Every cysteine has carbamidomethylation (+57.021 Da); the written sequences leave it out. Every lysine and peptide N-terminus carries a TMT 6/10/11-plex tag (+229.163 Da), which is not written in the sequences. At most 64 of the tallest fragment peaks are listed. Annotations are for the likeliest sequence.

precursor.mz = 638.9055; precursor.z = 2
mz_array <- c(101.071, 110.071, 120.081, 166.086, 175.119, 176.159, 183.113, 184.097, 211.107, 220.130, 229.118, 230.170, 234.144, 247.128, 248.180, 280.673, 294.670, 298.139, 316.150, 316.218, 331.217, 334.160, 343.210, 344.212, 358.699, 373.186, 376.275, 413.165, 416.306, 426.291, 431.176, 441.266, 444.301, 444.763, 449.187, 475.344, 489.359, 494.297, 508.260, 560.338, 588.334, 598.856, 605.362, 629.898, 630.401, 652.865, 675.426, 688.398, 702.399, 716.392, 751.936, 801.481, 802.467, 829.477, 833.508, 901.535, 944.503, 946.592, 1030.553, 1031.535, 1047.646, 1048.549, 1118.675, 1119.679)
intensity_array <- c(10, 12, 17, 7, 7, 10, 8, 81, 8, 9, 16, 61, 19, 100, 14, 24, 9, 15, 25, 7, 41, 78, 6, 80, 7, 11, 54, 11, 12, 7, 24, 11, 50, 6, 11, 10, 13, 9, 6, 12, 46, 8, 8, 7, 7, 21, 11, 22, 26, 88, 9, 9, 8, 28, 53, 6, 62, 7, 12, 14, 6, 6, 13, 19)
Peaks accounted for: 376.275 is y1 +K; 475.344 is y2 +V; 833.508 is y5 +PNF; 946.592 is y6 +L; 331.217 is b1 +T; 444.301 is b2 +L; 802.467 is b5 +PNF; 901.535 is b6 +V; 426.291 is b2-18; 416.306 is a2; 629.898 is prec-18^2; 120.081 is immonium F; 230.170 is whole tag; 630.401 is prec-18^2 13C
Call: TLPNFVK
Assignment confidence: 85%
PTMs: only the fixed ones
Formula: C55[13C]8H103N11[15N]2O14
Calculated mass: 1275.7957 Da
Mass error: +0.6 ppm
Measured neutral mass: 1275.796 Da
Peptide ends: one end was not made by the enzyme
Order not shown by the fragments: P3-F5

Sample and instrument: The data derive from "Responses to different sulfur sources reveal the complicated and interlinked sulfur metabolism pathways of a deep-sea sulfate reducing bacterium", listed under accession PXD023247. Derived from Oceanidesulfovibrio marinus. Sample conditions: run type: fraction series; strain: CS1; material: cells. The protein sample was treated with trypsin for digestion. Setup: Q Exactive Plus, HCD.